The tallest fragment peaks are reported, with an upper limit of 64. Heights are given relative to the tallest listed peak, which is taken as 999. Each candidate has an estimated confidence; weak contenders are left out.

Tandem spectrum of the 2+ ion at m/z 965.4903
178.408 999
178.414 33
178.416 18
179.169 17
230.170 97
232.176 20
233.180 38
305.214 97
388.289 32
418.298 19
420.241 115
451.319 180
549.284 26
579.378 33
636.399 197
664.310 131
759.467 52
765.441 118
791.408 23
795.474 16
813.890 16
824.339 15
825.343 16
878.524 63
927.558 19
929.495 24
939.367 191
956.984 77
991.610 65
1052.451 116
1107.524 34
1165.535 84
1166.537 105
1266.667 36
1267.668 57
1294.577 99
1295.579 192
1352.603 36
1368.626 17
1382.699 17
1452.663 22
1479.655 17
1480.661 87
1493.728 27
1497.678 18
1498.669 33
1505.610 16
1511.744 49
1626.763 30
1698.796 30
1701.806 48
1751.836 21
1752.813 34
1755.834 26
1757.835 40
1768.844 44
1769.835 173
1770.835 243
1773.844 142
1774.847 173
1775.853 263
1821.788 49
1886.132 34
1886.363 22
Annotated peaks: 636.399 [y3]; 939.367 [b5]; 451.319 [y1]; 664.310 [b3]; 765.441 [y4]; 1052.451 [b6]; 420.241 [b1]; 1166.537 [b7 M+1]; 1294.577 [b8]; 305.214 [cleaved tag]; 1165.535 [b7]; 991.610 [y6]; 878.524 [y5]; 1266.667 [y8]; 579.378 [y2]; 549.284 [b2]; 1479.655 [b10]; 824.339 [b4]
Proposed sequence: [TMTpro]-DEDC[Carbamidomethyl]DLLEGQK[TMTpro] - 99%
Precursor error: +0.7 ppm
Bonds covered: 10 of 10
Source protein: Protein odr-4 homolog (ODR4, Q5SWX8)
Location: 228-238
Precursor neutral mass: 1928.966 Da

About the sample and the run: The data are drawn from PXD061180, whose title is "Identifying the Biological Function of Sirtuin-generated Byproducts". Sample origin: Homo sapiens. Recorded for this sample: strain: HCT116; material: cell lysate; extract: soluble fraction after 48-58 °C heat gradient; multiplexed treatments: water control, O-acetyl-ADP-ribose, ADP-ribose, nicotinamide, NAD, AMP (1 mM each). The peptides result from digestion with trypsin. Peptides were fragmented with HCD and the spectra were recorded on Orbitrap Fusion Lumos.